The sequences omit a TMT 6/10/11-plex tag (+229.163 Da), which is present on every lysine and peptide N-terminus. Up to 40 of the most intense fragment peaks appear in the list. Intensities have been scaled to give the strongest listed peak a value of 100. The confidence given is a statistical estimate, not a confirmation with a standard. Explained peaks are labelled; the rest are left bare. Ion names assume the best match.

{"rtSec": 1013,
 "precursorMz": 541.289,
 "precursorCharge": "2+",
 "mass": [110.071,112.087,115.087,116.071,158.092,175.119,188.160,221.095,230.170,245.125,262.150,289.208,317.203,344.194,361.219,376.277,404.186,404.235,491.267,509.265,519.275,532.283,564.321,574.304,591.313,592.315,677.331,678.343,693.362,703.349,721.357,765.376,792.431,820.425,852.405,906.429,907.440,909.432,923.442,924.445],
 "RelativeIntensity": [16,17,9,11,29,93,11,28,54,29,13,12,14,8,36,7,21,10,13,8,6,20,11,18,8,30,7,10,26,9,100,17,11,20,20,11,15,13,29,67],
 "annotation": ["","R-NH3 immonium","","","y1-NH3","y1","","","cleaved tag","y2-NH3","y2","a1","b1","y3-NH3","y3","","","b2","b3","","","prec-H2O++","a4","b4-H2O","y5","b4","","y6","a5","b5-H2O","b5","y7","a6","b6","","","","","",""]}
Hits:
- SSSTEVSR (confident, 99%)
Mods: only the fixed ones
Chemical formula: C40[13C]4H77N12[15N]O18
Calculated monoisotopic mass: 1080.5614 Da
Matched intensity: 69%
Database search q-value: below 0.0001
Organism: Homo sapiens

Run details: Taxon: Homo sapiens. Sample details: strain: HUDEP2; material: cells; mixed conditions: wild type and HBB knockout. The protein sample was treated with trypsin for digestion. Setup: LTQ Orbitrap, HCD.